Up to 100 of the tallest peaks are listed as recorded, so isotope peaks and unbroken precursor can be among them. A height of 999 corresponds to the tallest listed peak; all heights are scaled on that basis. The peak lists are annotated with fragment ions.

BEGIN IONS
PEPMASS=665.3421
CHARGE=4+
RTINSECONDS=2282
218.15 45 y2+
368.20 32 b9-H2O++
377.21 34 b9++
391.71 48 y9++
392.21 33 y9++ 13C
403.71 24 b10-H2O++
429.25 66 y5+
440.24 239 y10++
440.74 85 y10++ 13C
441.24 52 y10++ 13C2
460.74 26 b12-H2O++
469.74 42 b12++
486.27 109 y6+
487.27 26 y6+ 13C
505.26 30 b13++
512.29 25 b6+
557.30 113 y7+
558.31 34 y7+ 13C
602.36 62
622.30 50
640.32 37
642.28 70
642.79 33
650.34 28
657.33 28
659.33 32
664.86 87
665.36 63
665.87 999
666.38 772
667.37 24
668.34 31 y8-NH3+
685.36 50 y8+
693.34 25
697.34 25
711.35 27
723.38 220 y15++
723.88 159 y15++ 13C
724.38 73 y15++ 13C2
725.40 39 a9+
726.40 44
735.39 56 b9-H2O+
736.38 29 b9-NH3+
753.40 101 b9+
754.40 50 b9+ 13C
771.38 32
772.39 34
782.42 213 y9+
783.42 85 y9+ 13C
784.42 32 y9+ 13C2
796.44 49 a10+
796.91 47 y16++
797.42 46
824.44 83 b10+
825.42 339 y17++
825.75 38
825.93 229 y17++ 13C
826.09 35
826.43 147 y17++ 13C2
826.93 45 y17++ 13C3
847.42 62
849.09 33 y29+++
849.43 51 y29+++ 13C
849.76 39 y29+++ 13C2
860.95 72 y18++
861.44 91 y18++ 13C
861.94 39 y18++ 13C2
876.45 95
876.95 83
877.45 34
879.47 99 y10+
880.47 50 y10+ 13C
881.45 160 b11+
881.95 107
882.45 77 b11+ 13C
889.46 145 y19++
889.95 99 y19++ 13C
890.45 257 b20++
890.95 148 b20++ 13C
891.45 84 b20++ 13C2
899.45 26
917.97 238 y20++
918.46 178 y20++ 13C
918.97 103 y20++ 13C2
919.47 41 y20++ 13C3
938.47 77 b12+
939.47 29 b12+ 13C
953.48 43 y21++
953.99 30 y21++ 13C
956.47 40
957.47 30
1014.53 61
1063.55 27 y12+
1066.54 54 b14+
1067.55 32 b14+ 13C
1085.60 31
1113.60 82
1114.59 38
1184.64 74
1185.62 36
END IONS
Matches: {"LAGRGGPGSAGGAGFPREPSPPQAGPGGAK": "99%"}
Calculated monoisotopic mass: 2657.3422 Da
Error: -1.1 ppm
Taxon: Homo sapiens
Neutral mass: 2657.339 Da
Stretches of unproven order: A2-G6, P7-S9, P16-E18, P19-S20, P26-G28, A29-K30

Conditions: The analysed material came from Homo sapiens. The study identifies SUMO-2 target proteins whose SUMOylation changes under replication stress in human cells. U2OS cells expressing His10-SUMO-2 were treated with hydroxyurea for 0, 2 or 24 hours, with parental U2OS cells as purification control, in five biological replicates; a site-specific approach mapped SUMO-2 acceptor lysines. Recorded for this sample: strain: U2OS; treatment: untreated; time: 0 h; extract: His10-SUMO-2 conjugate purification (denaturing). Digestion was done with trypsin. Fragmentation was done with HCD.